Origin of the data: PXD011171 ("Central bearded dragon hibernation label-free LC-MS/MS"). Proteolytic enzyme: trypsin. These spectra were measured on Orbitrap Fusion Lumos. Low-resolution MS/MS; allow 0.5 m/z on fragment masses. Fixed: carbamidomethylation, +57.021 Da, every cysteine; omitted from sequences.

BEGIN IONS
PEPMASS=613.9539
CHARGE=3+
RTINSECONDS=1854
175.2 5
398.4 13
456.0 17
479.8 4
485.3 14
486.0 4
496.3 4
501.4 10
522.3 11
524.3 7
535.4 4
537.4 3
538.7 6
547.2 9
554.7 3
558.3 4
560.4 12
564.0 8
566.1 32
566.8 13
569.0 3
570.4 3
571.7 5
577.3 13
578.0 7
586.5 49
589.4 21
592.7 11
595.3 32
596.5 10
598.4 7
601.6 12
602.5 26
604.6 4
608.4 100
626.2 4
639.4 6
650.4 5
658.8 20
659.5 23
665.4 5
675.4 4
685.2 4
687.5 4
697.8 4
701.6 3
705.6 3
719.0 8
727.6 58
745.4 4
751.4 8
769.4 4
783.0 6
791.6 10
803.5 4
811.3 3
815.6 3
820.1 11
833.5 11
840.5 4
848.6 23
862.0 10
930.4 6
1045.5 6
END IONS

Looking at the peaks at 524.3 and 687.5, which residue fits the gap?
With a residue mass of 163.1, tyrosine (Y) matches the gap of 163.2.

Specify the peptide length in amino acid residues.
Number of residues: 16.

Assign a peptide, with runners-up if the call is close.
GSGGQHYNEDRHVVER
Match probability: 99%
Close rivals: none

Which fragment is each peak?
y1 (175.2), y5 (639.4), y6++ (398.4), y7++ (456.0), y9++ (577.3), y10++ (658.8), y11++ (727.6), y12++ (791.6), y13++ (820.1), y13+++ (547.2), y14++ (848.6), y14+++ (566.1), y15+++ (595.3), b6 (524.3), b7 (687.5), b9 (930.4), b10 (1045.5), b11++ (601.6), b15++ (833.5), y4-NH3 or y11+++ (485.3), b11-NH3++ or b11-H2O++ (592.7), prec-H2O+++ (608.4)

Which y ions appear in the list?
y1, y5, y6, y7, y9, y10, y11, y12, y13, y14 and y15.

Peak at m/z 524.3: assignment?
The peak at m/z 524.3 belongs to b6, i.e. the first 6 residues (GSGGQH), charge 1+.

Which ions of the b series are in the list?
b6, b7, b9, b10, b11 and b15.